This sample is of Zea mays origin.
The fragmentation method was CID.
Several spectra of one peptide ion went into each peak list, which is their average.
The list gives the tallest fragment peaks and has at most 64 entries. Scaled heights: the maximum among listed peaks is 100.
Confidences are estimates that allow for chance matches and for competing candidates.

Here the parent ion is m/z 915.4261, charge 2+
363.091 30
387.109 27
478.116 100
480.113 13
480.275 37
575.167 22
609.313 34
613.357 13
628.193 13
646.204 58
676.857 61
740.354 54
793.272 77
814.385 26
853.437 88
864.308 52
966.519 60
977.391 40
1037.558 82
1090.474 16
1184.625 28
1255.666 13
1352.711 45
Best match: SDC(+57.02)DPAFAILMEYIGK
Confidence: confident, 99%
Other candidates: none found
PTMs: carbamidomethylation on C3; Molecular formula: C81H124N18O26S2
Fragment ions: 478.116 -> b_4, 853.437 -> y_7, 1037.558 -> y_9, 793.272 -> b_7, 676.857 -> y_12++, 966.519 -> y_8, 646.204 -> b_6, 740.354 -> y_6, 864.308 -> b_8, 1352.711 -> y_12, 977.391 -> b_9, 480.275 -> y_4, 609.313 -> y_5, 363.091 -> b_3, 1184.625 -> y_10, 814.385 -> y_14++, 575.167 -> b_5, 1090.474 -> b_10, 628.193 -> b_6-H2O, 1255.666 -> y_11, 613.357 -> internal PAFAIL